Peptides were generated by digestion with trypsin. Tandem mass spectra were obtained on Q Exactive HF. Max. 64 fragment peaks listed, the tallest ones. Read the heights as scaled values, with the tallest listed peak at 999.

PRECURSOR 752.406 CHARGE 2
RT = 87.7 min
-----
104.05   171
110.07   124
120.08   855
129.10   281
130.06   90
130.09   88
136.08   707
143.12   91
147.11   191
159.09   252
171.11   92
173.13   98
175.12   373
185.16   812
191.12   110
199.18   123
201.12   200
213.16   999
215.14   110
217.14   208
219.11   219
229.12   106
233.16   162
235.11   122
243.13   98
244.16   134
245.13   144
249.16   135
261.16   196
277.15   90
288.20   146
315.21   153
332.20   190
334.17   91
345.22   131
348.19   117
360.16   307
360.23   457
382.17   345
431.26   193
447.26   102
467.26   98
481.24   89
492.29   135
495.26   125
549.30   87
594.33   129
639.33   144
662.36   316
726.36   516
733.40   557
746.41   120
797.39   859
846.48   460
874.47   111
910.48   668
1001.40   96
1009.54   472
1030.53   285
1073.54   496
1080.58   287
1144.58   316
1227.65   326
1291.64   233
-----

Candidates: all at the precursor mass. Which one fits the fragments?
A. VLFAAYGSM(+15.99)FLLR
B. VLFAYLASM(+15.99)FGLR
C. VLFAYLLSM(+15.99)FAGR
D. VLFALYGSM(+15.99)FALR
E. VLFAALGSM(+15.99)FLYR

Answer: B

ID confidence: 0.99
Assigned peaks: 175.12 y1, 288.20 y2, 345.22 y3, 492.29 y4, 639.33 y5, 726.36 y6, 797.39 y7, 910.48 y8, 1073.54 y9, 1144.58 y10, 1291.64 y11, 213.16 b2, 360.23 b3, 431.26 b4, 594.33 b5, 662.36 y6-CH4SO, 733.40 y7-CH4SO, 846.48 y8-CH4SO, 1009.54 y9-CH4SO, 1080.58 y10-CH4SO, 1227.65 y11-CH4SO, 185.16 a2, 143.12 internal-GL-CO, 171.11 internal-GL, 191.12 internal-FA-CO, 219.11 internal-FA, 233.16 internal-LF-CO, 235.11 internal-AY, 249.16 internal-YL-CO, 261.16 internal-LF, 277.15 internal-YL, 332.20 internal-LFA, 348.19 internal-AYL, 382.17 internal-FAY, 495.26 internal-LFAY, 104.05 immonium M, 120.08 immonium F, 136.08 immonium Y